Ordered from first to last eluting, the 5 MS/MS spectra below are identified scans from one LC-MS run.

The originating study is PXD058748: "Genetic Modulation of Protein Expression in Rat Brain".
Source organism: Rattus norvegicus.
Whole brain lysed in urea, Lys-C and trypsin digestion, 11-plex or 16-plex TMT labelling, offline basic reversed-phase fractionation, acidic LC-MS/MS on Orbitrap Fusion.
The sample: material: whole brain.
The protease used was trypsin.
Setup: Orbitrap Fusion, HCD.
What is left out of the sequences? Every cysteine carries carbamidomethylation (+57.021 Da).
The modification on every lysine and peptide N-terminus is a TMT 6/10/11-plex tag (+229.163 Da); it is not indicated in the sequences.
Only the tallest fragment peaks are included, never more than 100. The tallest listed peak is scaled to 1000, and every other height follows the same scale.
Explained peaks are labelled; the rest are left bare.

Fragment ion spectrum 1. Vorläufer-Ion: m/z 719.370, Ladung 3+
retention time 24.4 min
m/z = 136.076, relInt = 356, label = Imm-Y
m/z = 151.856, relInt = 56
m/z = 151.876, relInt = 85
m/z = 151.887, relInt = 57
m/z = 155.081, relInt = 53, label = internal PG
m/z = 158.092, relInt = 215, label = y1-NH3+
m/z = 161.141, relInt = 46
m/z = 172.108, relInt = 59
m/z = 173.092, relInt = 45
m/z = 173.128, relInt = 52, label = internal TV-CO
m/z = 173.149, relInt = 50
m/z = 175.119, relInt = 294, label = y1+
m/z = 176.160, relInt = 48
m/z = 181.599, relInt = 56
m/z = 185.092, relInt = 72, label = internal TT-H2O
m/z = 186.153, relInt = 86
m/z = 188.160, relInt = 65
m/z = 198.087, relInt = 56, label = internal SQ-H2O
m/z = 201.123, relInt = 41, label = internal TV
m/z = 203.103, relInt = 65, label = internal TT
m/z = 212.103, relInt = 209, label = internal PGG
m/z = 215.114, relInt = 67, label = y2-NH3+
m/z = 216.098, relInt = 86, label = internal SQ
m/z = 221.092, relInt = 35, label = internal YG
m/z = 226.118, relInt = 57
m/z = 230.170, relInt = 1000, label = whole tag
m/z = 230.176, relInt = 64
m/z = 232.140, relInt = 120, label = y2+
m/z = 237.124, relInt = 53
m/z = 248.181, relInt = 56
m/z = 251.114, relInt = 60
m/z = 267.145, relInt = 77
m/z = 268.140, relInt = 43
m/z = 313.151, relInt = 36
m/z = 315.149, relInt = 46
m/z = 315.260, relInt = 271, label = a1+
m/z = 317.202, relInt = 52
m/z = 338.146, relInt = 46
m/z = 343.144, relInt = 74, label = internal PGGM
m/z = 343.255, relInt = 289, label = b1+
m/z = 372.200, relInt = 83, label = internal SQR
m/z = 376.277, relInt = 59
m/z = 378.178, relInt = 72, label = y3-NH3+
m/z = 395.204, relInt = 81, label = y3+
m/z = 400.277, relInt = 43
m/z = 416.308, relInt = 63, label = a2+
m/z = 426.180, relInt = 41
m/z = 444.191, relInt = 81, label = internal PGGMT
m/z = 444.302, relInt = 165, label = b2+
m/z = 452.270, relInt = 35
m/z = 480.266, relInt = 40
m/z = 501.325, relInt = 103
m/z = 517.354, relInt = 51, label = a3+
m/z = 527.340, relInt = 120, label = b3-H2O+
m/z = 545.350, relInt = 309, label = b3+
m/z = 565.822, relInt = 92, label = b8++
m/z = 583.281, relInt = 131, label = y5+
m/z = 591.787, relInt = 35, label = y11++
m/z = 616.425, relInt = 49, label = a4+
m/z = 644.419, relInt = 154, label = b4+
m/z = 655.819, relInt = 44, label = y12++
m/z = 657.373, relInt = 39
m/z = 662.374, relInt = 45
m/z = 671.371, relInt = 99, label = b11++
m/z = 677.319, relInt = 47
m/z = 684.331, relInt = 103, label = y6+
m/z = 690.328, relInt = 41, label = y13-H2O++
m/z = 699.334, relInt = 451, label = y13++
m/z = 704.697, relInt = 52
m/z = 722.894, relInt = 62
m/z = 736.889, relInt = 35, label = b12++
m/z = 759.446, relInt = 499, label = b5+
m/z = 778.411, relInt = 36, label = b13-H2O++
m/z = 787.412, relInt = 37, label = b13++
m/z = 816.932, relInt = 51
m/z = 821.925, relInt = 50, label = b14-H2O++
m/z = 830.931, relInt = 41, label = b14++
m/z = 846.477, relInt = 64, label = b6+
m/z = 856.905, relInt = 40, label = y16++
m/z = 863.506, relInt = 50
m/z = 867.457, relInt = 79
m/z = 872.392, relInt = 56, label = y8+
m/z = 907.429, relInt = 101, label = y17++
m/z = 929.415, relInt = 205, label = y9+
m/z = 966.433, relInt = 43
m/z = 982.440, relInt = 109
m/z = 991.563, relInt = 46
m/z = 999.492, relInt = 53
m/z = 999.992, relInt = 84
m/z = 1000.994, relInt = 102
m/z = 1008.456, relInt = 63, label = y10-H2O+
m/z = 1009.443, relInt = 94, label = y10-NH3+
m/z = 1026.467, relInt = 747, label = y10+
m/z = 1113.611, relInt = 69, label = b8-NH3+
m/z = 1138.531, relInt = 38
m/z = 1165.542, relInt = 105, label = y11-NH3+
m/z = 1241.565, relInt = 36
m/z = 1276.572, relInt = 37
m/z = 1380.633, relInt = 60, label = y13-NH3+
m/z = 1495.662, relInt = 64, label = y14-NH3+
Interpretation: LTTVDSQRPGGMTSTYGR
Confidence: 99%
Calculated monoisotopic mass: 2155.0895 Da
Neutral mass: 2155.088 Da

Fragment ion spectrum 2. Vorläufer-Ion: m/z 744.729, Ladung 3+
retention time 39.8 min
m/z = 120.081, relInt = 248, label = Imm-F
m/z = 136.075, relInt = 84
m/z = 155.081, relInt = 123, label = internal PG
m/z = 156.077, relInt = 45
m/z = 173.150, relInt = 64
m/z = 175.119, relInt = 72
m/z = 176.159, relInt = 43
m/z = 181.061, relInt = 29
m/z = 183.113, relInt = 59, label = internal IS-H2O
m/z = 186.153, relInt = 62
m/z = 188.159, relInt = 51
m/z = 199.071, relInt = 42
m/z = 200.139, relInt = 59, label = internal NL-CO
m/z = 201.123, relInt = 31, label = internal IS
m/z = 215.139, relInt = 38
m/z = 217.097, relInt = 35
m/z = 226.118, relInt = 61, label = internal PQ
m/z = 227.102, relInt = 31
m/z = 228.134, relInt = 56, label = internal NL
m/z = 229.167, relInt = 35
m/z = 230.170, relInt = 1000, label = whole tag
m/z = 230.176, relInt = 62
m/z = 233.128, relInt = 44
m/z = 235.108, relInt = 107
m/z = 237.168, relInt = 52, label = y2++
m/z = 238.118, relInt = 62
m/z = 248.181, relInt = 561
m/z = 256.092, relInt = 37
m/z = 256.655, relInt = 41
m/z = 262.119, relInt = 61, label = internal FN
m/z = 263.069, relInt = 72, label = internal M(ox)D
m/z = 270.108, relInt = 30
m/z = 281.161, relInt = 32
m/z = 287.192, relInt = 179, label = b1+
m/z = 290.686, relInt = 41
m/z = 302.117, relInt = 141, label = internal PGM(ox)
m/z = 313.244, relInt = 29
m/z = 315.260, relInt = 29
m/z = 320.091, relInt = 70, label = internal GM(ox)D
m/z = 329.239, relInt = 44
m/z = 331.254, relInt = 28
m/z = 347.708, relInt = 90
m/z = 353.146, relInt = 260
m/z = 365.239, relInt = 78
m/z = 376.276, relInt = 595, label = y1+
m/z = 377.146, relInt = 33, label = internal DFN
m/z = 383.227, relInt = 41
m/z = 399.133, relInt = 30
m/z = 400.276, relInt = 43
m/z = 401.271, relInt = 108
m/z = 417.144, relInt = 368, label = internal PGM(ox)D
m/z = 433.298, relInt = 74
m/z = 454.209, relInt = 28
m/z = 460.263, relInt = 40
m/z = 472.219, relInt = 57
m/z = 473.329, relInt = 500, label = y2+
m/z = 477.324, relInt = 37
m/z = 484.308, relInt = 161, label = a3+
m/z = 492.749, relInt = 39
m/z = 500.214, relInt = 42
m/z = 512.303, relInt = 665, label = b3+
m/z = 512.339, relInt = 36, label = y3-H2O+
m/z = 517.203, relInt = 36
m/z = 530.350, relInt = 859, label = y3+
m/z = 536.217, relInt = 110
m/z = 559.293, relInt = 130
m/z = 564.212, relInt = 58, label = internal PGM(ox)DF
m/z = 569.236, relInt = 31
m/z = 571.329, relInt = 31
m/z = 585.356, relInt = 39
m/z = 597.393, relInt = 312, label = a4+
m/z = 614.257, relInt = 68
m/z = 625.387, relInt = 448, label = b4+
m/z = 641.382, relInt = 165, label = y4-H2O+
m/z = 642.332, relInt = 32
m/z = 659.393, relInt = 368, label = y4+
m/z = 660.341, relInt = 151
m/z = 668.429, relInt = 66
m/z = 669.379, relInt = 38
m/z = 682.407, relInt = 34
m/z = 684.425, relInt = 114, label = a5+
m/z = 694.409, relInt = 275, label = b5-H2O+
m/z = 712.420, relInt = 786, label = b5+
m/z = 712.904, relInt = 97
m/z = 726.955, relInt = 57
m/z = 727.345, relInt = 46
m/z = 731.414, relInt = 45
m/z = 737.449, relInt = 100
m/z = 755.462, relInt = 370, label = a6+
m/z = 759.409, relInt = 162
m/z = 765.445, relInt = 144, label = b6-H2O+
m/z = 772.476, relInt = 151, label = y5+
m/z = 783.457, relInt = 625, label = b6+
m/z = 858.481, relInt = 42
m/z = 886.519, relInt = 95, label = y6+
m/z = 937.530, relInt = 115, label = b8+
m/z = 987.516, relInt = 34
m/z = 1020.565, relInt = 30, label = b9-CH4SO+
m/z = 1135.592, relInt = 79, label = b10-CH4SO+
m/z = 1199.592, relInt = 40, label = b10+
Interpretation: GPQISAPGM(ox)DFNLEGPK
Confidence: 99%
Calculated monoisotopic mass: 2231.1662 Da
Neutral mass: 2231.165 Da

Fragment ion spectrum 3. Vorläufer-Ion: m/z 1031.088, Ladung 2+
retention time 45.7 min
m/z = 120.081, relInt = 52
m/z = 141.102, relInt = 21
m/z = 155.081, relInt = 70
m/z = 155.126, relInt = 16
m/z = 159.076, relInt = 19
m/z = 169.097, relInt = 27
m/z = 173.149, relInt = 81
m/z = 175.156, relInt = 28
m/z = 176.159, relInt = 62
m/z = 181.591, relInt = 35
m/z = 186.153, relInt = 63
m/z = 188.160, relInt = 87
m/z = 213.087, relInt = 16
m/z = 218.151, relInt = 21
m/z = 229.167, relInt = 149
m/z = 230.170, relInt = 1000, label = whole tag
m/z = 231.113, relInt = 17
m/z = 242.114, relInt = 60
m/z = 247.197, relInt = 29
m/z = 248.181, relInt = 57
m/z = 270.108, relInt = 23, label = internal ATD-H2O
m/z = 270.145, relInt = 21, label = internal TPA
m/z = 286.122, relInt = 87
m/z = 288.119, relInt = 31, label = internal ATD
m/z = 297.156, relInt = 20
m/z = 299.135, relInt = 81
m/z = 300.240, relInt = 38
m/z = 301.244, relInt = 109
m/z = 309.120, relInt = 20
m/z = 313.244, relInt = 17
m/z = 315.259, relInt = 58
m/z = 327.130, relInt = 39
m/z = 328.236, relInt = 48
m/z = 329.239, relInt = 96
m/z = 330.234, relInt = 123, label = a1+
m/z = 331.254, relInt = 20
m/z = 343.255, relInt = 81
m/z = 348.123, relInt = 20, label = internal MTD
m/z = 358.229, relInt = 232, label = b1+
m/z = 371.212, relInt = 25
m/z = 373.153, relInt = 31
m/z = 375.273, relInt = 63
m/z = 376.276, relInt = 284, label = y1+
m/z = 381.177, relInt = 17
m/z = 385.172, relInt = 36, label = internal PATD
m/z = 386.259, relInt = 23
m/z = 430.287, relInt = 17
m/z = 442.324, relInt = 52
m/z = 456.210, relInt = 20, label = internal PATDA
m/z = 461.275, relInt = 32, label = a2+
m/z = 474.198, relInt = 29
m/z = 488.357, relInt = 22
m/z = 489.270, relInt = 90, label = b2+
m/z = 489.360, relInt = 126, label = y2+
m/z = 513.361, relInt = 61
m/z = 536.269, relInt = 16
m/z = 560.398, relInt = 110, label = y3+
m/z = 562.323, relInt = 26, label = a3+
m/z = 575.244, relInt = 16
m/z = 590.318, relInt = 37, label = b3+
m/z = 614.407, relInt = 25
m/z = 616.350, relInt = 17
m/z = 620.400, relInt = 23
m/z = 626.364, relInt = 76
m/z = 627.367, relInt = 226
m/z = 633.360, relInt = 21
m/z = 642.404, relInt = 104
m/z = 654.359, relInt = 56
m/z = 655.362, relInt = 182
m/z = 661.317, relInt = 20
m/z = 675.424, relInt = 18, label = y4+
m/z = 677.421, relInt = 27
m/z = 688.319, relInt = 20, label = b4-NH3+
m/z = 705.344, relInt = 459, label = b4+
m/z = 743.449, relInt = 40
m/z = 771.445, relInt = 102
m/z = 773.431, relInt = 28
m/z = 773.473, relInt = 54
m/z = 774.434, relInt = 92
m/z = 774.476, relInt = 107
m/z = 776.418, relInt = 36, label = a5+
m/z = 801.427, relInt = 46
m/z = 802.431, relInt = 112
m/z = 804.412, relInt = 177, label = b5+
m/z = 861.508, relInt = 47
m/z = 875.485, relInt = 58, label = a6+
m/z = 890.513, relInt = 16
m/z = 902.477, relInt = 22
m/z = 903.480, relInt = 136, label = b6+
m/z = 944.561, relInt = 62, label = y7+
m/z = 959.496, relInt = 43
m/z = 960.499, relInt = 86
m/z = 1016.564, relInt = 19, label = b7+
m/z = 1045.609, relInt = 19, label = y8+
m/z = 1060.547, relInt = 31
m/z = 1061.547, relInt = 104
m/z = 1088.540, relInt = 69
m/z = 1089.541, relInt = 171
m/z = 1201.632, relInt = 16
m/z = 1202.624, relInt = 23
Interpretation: QMTDVVLTPATDALK
Confidence: 99%
Calculated monoisotopic mass: 2060.1593 Da
Neutral mass: 2060.161 Da

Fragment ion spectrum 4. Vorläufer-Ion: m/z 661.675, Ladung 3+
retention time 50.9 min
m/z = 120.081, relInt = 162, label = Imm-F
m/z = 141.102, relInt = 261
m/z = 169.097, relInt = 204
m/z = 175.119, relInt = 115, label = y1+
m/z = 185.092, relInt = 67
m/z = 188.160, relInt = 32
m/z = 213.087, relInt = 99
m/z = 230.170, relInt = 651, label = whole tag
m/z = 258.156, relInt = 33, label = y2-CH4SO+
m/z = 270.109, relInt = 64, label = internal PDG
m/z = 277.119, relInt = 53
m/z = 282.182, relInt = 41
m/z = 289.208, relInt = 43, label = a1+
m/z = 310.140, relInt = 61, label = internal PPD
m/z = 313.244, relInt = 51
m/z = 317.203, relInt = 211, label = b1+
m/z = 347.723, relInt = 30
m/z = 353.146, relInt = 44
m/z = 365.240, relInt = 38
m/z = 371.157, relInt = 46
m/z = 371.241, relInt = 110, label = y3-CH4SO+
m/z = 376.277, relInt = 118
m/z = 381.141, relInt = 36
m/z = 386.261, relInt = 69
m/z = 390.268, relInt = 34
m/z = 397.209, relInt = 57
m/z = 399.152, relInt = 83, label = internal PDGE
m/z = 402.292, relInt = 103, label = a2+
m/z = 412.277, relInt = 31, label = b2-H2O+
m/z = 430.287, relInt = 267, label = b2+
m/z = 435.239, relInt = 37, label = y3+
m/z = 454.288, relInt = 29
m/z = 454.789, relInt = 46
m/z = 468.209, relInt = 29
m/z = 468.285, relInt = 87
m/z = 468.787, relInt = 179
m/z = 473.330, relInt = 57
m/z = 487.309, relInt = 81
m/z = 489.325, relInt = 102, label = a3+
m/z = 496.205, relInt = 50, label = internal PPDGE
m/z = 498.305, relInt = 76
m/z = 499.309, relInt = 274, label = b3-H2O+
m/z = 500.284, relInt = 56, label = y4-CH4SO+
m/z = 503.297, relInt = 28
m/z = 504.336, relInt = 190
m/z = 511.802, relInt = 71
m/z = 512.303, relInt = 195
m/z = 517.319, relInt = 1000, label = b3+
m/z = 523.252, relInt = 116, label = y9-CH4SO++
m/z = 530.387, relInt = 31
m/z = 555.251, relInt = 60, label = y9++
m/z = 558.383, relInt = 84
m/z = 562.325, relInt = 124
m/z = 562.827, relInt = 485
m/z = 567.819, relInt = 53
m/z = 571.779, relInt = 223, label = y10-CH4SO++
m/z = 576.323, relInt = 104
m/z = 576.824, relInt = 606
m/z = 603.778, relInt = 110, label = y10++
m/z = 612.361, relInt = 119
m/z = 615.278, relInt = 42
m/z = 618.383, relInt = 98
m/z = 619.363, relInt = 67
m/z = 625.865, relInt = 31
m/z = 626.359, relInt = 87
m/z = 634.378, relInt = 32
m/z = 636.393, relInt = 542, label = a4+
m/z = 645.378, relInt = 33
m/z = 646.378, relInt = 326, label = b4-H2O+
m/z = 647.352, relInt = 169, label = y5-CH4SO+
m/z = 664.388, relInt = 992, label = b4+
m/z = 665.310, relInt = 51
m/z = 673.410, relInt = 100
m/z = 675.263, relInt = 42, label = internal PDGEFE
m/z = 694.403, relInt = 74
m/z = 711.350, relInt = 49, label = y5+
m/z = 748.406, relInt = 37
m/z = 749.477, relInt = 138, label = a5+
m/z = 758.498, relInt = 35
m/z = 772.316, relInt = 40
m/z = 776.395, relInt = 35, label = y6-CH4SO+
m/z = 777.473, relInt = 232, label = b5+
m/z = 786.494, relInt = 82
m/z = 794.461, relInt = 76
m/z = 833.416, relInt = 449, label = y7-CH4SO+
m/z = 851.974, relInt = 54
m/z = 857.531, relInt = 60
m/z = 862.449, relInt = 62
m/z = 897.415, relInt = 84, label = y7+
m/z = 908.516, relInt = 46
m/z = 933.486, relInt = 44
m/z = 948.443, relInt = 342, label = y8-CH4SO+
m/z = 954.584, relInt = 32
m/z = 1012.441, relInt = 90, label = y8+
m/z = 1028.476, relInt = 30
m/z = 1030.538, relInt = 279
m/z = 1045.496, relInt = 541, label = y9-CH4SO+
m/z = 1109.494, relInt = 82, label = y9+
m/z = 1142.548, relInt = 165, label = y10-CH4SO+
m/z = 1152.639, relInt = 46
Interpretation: SISFIPPDGEFELM(ox)R
Confidence: 99%
Calculated monoisotopic mass: 1982.0022 Da
Neutral mass: 1982.003 Da

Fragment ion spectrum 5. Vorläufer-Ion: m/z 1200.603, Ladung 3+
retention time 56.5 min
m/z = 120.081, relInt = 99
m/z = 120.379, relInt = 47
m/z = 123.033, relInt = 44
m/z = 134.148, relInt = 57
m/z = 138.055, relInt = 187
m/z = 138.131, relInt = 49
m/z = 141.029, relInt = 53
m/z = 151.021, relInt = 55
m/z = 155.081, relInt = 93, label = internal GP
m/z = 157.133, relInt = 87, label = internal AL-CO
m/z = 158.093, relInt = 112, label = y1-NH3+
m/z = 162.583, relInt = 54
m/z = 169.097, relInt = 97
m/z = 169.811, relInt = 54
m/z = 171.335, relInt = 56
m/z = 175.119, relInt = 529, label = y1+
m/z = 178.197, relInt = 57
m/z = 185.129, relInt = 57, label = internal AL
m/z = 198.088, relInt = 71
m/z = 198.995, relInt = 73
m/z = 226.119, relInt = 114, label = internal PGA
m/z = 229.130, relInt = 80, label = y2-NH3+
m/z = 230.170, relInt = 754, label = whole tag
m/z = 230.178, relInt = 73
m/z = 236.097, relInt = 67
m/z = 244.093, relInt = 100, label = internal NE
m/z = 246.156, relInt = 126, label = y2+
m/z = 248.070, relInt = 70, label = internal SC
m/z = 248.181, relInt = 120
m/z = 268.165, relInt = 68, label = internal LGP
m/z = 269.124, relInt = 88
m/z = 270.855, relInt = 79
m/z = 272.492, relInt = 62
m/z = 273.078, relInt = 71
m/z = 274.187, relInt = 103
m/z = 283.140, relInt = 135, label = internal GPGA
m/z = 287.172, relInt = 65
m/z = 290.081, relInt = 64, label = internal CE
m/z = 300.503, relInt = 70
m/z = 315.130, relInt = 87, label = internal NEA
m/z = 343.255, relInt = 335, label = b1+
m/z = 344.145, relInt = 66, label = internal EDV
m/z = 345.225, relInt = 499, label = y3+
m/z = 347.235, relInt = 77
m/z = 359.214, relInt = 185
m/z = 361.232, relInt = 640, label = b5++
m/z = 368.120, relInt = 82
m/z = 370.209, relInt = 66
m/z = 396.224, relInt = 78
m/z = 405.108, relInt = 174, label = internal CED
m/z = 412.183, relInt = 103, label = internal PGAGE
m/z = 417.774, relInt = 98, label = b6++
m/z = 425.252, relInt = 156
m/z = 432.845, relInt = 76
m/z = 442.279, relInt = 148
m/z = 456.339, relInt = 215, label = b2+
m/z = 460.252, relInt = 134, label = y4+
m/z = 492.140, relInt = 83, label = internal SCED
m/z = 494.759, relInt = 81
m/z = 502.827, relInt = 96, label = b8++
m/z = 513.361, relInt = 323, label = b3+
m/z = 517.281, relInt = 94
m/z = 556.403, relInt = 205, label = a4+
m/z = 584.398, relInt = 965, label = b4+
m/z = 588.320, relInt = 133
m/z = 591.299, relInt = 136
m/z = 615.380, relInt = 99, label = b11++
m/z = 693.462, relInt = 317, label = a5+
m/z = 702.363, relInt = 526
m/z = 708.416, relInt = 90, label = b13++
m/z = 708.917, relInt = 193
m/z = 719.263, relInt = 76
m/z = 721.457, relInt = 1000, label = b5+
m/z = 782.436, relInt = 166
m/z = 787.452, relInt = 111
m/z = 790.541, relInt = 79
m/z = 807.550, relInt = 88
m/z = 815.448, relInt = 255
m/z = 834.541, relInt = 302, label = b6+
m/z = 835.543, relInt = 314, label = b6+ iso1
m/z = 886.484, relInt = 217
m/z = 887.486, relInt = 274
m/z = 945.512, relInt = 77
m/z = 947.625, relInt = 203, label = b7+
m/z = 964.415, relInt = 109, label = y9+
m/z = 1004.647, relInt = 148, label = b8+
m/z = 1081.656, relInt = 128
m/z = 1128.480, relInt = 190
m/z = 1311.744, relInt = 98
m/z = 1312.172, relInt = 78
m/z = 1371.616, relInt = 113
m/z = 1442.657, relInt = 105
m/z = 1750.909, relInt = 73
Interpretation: ILGAHILGPGAGEM(ox)VNEAALALEYGASCEDVAR
Confidence: 90%
Calculated monoisotopic mass: 3598.7963 Da
Neutral mass: 3598.787 Da